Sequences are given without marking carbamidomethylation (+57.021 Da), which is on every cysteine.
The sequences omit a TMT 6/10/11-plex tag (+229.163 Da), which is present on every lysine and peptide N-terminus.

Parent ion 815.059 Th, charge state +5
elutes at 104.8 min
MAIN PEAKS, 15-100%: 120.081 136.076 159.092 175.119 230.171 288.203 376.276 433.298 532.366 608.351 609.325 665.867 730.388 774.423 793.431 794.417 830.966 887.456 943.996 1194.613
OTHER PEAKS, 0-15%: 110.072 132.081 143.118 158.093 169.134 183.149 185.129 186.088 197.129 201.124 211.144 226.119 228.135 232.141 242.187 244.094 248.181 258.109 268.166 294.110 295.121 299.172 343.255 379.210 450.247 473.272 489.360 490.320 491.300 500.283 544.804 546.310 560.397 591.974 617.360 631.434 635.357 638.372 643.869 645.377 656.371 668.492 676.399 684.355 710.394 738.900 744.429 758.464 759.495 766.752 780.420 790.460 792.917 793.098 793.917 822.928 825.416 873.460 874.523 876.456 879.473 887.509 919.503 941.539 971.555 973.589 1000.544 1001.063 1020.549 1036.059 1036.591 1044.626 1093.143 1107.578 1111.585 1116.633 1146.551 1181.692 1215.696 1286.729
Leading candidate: EEKQDELEQWLLANLLLQADKGYGVPDLR (confident)
PTMs: only the fixed ones | Elemental formula: C175[13C]12H299N42[15N]3O55 | Share of listed intensity explained: 53% | Bond coverage: 19 of 28 | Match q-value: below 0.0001 | Protein: Methylase involved in ubiquinone/menaquinone biosynthesis-like (Synpcc7942_0046, Q31S91) | Precursor neutral mass: 4070.259 Da
Ion assignments: 136.076 immonium Y, 158.093 y(1)-NH3, 159.092 immonium W, 169.134 int. VP-CO, 175.119 y(1), 185.129 int. LA, 186.088 int. AN, 197.129 int. VP, 228.135 int. NL, 230.171 cleaved tag, 244.094 int. QD, 258.109 int. EQ, 288.203 y(2), 299.172 int. LAN, 500.283 y(4), 544.804 b(5)++, 608.351 y(9)-H2O++, 609.325 b(6)++, 617.360 y(9)++, 656.371 y(6), 665.867 b(7)++, 710.394 y(11)++, 730.388 b(8)++, 774.423 y(12)++, 794.417 b(9)++, 830.966 y(13)++, 876.456 y(8), 887.456 b(10)++, 887.509 y(14)++, 943.996 b(11)++, 1000.544 b(12)++, 1001.063 y(16)++, 1036.059 b(13)++, 1036.591 y(17)++, 1215.696 y(9)-H2O

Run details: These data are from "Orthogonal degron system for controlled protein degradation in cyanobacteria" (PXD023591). Sample origin: Synechococcus elongatus PCC 7942 = FACHB-805. The sample: strain: PCC 7942; method: TMT labelling, nanoLC-MS/MS Q Exactive HF-X, HCD DDA; mixed conditions: uninduced, 2 h induced, 4 h induced degron system (3 replicates each). Digestion was done with trypsin.